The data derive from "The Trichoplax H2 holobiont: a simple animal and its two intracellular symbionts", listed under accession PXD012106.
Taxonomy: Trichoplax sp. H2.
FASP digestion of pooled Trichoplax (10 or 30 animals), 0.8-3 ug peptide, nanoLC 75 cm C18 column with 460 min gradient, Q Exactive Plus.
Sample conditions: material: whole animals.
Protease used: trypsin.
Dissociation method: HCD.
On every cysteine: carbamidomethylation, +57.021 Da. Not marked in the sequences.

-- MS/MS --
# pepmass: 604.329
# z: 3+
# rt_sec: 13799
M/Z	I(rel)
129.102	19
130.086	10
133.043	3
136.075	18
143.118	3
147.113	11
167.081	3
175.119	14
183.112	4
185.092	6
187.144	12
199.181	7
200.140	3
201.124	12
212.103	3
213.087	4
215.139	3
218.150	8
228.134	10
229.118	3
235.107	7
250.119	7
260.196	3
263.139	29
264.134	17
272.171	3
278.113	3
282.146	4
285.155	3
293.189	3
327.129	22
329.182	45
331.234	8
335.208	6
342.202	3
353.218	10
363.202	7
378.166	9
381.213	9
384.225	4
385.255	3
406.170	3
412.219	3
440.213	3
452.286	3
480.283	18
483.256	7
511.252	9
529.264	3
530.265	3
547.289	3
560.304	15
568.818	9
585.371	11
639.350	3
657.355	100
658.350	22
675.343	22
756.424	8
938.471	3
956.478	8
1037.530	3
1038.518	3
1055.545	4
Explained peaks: 147.11 -> y1 | 218.15 -> y2 | 331.23 -> y3 | 560.30 -> y6 | 657.36 -> y7 | 329.18 -> y7 2+ | 756.42 -> y8 | 568.82 -> y12 2+ | 384.23 -> b4 | 547.29 -> b5 | 675.34 -> b6 | 956.48 -> b9 | 1055.55 -> b10 | 130.09 -> y1-NH3 | 200.14 -> y2-H2O | 201.12 -> y2-NH3 | 639.35 -> y7-H2O | 530.27 -> b5-NH3 | 938.47 -> b9-H2O | 1038.52 -> b10-NH3 | 129.10 -> a2 | 167.08 -> int. PS-H2O | 185.09 -> int. PS | 212.10 -> int. PGG | 228.13 -> int. IN | 229.12 -> int. DL | 250.12 -> int. NY-CO | 264.13 -> int. PPS-H2O | 278.11 -> int. NY | 282.15 -> int. PPS | 285.16 -> int. GIN | 327.13 -> int. PGGD | 353.22 -> int. VVPG | 381.21 -> int. PPSV | 406.17 -> int. NYQ | 440.21 -> int. PGGDL | 480.28 -> int. PPSVV | 511.25 -> int. PGGDLA | 136.08 -> immonium Y
Candidates, best first: {"VGINYQPPSVVPGGDLAK": "99%"}
Elemental formula: C82H131N21O25
Theoretical neutral mass: 1809.9625 Da
Intensity explained: 72%
Bond coverage: 10 of 17
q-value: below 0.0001
From protein: Tubulin alpha chain (TRIADDRAFT_54914, B3RTC5)
Residues: 373-390
Precursor neutral mass: 1809.965 Da